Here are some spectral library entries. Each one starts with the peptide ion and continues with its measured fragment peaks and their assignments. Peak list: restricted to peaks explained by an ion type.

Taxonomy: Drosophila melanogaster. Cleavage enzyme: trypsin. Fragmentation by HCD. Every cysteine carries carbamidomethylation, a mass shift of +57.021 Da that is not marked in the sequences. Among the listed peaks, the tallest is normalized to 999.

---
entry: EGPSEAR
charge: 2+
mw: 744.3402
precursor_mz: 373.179
peakList:
  - [102.056, 127, "a1+"]
  - [112.088, 49, "imm. R-NH3"]
  - [158.093, 79, "y1-NH3+"]
  - [159.077, 62, "a2+"]
  - [169.061, 203, "b2-H2O+"]
  - [175.120, 335, "y1+"]
  - [187.072, 48, "b2+"]
  - [229.131, 53, "y2-NH3+"]
  - [246.157, 910, "y2+"]
  - [266.115, 126, "b3-H2O+"]
  - [271.141, 44, "y5-H2O++"]
  - [280.146, 620, "y5++"]
  - [357.189, 91, "y3-H2O+"]
  - [375.200, 503, "y3+"]
  - [444.221, 205, "y4-H2O+"]
  - [462.232, 999, "y4+"]
  - [559.285, 294, "y5+"]
  - [616.306, 106, "y6+"]
Conf.: 99%

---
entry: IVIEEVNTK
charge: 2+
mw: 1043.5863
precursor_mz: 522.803
peakList:
  - [129.103, 282, "y1-H2O+"]
  - [130.087, 53, "y1-NH3+"]
  - [147.114, 115, "y1+"]
  - [185.166, 969, "a2+"]
  - [213.161, 460, "b2+"]
  - [214.119, 20, "internal-VN"]
  - [215.140, 59, "internal-IE-CO"]
  - [216.099, 29, "internal-NT"]
  - [243.135, 91, "internal-IE"]
  - [248.161, 58, "y2+"]
  - [259.094, 20, "internal-EE"]
  - [344.194, 20, "y3-H2O+"]
  - [345.178, 52, "y3-NH3+"]
  - [358.163, 20, "internal-EEV"]
  - [362.205, 216, "y3+"]
  - [372.178, 85, "internal-IEE"]
  - [416.726, 26, "y7++"]
  - [444.213, 21, "internal-EVNT"]
  - [461.274, 120, "y4+"]
  - [471.248, 50, "internal-VIEE"]
  - [572.306, 44, "y5-H2O+"]
  - [590.317, 271, "y5+"]
  - [701.349, 75, "y6-H2O+"]
  - [719.360, 411, "y6+"]
  - [814.434, 54, "y7-H2O+"]
  - [815.423, 44, "y7-NH3+"]
  - [832.445, 999, "y7+"]
  - [931.513, 153, "y8+"]
Conf.: 99%

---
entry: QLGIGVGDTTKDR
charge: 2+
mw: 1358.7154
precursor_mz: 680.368
peakList:
  - [101.072, 41, "a1+"]
  - [143.119, 169, "internal-LG-CO"]
  - [171.113, 32, "internal-LG"]
  - [175.120, 284, "y1+"]
  - [214.156, 437, "a2+"]
  - [224.140, 133, "b2-H2O+"]
  - [225.124, 97, "b2-NH3+"]
  - [228.135, 150, "internal-GIG"]
  - [242.151, 282, "b2+"]
  - [281.162, 97, "b3-H2O+"]
  - [282.146, 46, "b3-NH3+"]
  - [290.147, 53, "y2+"]
  - [299.172, 317, "b3+"]
  - [368.187, 76, "y6++"]
  - [394.246, 79, "b4-H2O+"]
  - [395.230, 137, "b4-NH3+"]
  - [412.256, 34, "b4+"]
  - [418.240, 42, "y3+"]
  - [446.231, 40, "y8++"]
  - [451.268, 59, "b5-H2O+"]
  - [452.251, 262, "b5-NH3+"]
  - [474.743, 96, "y9++"]
  - [519.290, 42, "y4+"]
  - [531.284, 30, "y10++"]
  - [550.336, 44, "b6-H2O+"]
  - [559.796, 83, "y11++"]
  - [616.336, 29, "y12++"]
  - [616.836, 35, "y12++ iso1"]
  - [620.339, 309, "y5+"]
  - [671.362, 386, "prec-H2O++"]
  - [671.860, 415, "prec-NH3++"]
  - [722.386, 30, "b8-H2O+"]
  - [735.367, 79, "y6+"]
  - [774.374, 45, "y7-H2O+"]
  - [775.364, 38, "y7-NH3+"]
  - [792.388, 789, "y7+"]
  - [891.457, 187, "y8+"]
  - [930.466, 45, "y9-H2O+"]
  - [948.478, 999, "y9+"]
  - [1061.561, 87, "y10+"]
  - [1100.575, 32, "y11-H2O+"]
  - [1101.570, 37, "y11-H2O+ iso1"]
  - [1118.585, 619, "y11+"]
  - [1168.591, 42, "b12-NH3+"]
Conf.: 99%

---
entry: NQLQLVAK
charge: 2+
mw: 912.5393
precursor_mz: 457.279
peakList:
  - [101.072, 66, "imm. Q"]
  - [129.103, 308, "y1-H2O+"]
  - [130.087, 196, "y1-NH3+"]
  - [147.113, 402, "y1+"]
  - [200.140, 119, "y2-H2O+"]
  - [201.124, 31, "y2-NH3+"]
  - [215.114, 53, "a2+"]
  - [218.151, 659, "y2+"]
  - [225.099, 34, "b2-H2O+"]
  - [226.083, 475, "b2-NH3+"]
  - [243.110, 554, "b2+"]
  - [317.219, 326, "y3+"]
  - [339.168, 56, "b3-NH3+"]
  - [341.220, 114, "internal-QLV"]
  - [355.235, 271, "internal-LQL"]
  - [356.194, 139, "b3+"]
  - [412.258, 57, "internal-QLVA"]
  - [430.305, 365, "y4+"]
  - [454.305, 72, "internal-LQLV"]
  - [467.228, 27, "b4-NH3+"]
  - [541.338, 332, "y5-NH3+"]
  - [558.363, 525, "y5+"]
  - [597.339, 34, "b5+"]
  - [671.448, 999, "y6+"]
  - [782.482, 123, "y7-NH3+"]
  - [799.507, 34, "y7+"]
Conf.: 99%

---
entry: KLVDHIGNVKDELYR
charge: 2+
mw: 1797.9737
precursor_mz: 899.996
peakList:
  - [110.072, 449, "imm. H"]
  - [136.076, 126, "imm. Y"]
  - [175.119, 284, "y1+"]
  - [323.247, 76, "b3-H2O+"]
  - [341.256, 96, "b3+"]
  - [352.162, 86, "internal-VDH"]
  - [366.177, 87, "internal-DHI"]
  - [451.267, 87, "y3+"]
  - [456.283, 500, "b4+"]
  - [465.248, 95, "internal-LVDH"]
  - [580.311, 546, "y4+"]
  - [593.343, 271, "b5+"]
  - [672.357, 137, "y11++"]
  - [678.434, 164, "a6+"]
  - [688.421, 87, "b6-H2O+"]
  - [695.342, 158, "y5+"]
  - [706.427, 441, "b6+"]
  - [770.897, 87, "y13-NH3++"]
  - [823.434, 254, "y6+"]
  - [890.988, 229, "prec-H2O++"]
  - [922.500, 93, "y7+"]
  - [1036.542, 92, "y8+"]
  - [1093.567, 999, "y9+"]
  - [1206.651, 428, "y10+"]
  - [1219.680, 181, "b11+"]
  - [1343.714, 438, "y11+"]
  - [1458.735, 145, "y12+"]
Conf.: 99%

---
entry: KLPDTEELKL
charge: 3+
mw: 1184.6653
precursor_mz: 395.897
peakList:
  - [101.108, 58, "a1+"]
  - [102.056, 999, "imm. E"]
  - [132.103, 423, "y1+"]
  - [224.177, 121, "b2-H2O+"]
  - [225.161, 141, "b2-NH3+"]
  - [242.187, 719, "b2+"]
  - [243.171, 171, "y2-NH3+"]
  - [260.198, 889, "y2+"]
  - [322.214, 94, "b3-NH3+"]
  - [326.172, 79, "internal-LPD"]
  - [339.241, 104, "b3+"]
  - [353.220, 58, "internal-ELK-H2O"]
  - [360.141, 49, "internal-TEE"]
  - [371.231, 57, "internal-ELK"]
  - [373.282, 347, "y3+"]
  - [437.243, 49, "b4-NH3+"]
  - [454.268, 366, "b4+"]
  - [484.315, 459, "y4-H2O+"]
  - [502.325, 383, "y4+"]
  - [537.306, 228, "b5-H2O+"]
  - [555.318, 96, "b5+"]
  - [613.357, 158, "y5-H2O+"]
  - [631.366, 135, "y5+"]
Conf.: 99%